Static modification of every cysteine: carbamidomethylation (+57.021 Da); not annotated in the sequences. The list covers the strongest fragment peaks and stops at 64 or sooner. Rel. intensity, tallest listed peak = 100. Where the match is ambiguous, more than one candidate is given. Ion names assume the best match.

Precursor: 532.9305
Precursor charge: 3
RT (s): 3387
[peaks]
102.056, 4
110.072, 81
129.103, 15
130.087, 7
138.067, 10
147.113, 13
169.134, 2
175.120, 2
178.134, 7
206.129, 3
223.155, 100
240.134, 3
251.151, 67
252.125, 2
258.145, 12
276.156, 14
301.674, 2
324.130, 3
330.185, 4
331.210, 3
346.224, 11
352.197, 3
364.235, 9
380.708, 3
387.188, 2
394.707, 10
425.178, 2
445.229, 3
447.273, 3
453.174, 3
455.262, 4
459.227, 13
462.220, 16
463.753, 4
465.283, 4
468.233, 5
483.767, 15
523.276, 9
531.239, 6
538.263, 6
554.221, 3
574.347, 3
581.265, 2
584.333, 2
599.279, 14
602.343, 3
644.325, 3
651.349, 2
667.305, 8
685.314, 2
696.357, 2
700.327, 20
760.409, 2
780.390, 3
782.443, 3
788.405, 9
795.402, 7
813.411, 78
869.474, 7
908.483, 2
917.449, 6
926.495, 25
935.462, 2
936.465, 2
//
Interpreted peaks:
m/z 110.072: imm H
m/z 129.103: y_1-H2O
m/z 147.113: y_1
m/z 130.087: y_1-NH3
m/z 531.239: b_4
m/z 468.233: y_7-H2O++
m/z 102.056: imm E
m/z 644.325: b_5
m/z 387.188: b_6++
m/z 696.357: y_5
Top hit: HM[+15.9949]FVLEQEEYKK
Confidence in the match: uncertain, 55%
Alternatives: none of these, uncertain, 45%
Precursor neutral mass: 1595.770 Da

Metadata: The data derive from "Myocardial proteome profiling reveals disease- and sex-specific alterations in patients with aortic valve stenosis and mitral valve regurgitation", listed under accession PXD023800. Sampled organism(s): Homo sapiens. Recorded for this sample: run type: pooled QC; method: Q Exactive HF-X, label-free data-dependent acquisition, unfractionated. For digestion, trypsin was used. Fragmentation was done with HCD.